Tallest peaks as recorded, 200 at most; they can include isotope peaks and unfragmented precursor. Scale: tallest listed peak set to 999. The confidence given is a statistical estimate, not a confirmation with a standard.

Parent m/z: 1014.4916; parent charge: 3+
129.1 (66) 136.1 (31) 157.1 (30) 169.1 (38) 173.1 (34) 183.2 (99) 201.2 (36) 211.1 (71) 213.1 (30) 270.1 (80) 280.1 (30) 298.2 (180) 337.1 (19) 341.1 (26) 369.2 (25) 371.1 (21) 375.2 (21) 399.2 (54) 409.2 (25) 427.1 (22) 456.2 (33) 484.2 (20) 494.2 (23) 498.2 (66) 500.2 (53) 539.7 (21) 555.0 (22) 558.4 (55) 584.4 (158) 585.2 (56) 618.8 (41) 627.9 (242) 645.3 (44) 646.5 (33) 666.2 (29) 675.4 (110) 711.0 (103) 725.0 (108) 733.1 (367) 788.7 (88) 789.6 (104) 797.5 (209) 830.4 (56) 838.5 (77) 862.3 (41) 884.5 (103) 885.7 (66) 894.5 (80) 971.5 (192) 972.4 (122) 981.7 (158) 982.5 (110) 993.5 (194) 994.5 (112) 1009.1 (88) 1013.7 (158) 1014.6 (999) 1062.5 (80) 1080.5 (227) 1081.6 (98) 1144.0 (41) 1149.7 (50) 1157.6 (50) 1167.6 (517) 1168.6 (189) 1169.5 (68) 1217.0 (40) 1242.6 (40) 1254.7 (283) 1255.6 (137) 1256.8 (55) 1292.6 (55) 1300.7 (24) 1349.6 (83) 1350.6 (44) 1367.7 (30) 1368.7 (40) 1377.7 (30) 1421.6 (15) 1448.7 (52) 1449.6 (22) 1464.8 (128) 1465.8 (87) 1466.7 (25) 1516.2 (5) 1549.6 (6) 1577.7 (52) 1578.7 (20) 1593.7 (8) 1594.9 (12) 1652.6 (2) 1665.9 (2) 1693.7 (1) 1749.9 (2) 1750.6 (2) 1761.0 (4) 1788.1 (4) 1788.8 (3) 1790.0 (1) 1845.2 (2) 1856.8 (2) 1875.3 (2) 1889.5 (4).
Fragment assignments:
- 399.2: y3
- 500.2: y4
- 797.5: y7
- 884.5: y8
- 971.5: y9
- 1167.6: y11
- 1254.7: y12
- 627.9: y12^2
- 1367.7: y13
- 1464.8: y14
- 733.1: y14^2
- 1749.9: y17
- 981.7: y19^2
- 1242.6: y25^2
- 201.2: b2
- 211.1: b4^2
- 558.4: b5
- 645.3: b6
- 830.4: b9
- 993.5: b10
- 1080.5: b11
- 1292.6: b13
- 1349.6: b14
- 675.4: b14^2
- 725.0: b15^2
- 1577.7: b16
- 789.6: b16^2
- 894.5: b18^2
- 129.1: y1-H2O
- 1149.7: y11-H2O
- 183.2: b2-H2O
- 1062.5: b11-H2O
- 173.1: a2
- 584.4: y11^2 or y17^3
- 136.1: immonium Y
- 885.7: y8 isotope
- 972.4: y9 isotope
- 994.5: b10 isotope
- 1081.6: b11 isotope
- 1168.6: y11 isotope
- 1255.6: y12 isotope
- 1350.6: b14 isotope
- 1465.8: y14 isotope
- 1578.7: b16 isotope
Proposed sequence: SLGYHSGAGYSPDGVEPISPVSSPSLTHDK - confident
Theoretical neutral mass: 3040.4414 Da
Precursor error: +3.8 ppm
Matched intensity: 62%
Backbone bonds with an ion: 19 of 29
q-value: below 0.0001
Source protein: Nuclear receptor corepressor 2 (Ncor2, Q9WU42)
Protein's organism: Mus musculus
Residues the ladder does not order: S1-L2, G3-Y4, G7-G9, P12-D13, P20-V21, P24-L26, H28-K30

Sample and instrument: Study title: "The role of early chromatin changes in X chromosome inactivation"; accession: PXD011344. Taxon: Mus musculus. The sample: strain: TX1072 female embryonic stem cell line or derived clone; material: embryonic stem cell nuclear extract; extract: anti-FLAG immunoprecipitation, on-bead digest. The peptides result from digestion with trypsin. The instrument was Orbitrap Fusion, and the fragmentation method was HCD. Expect fragment mass errors of up to 0.5 m/z.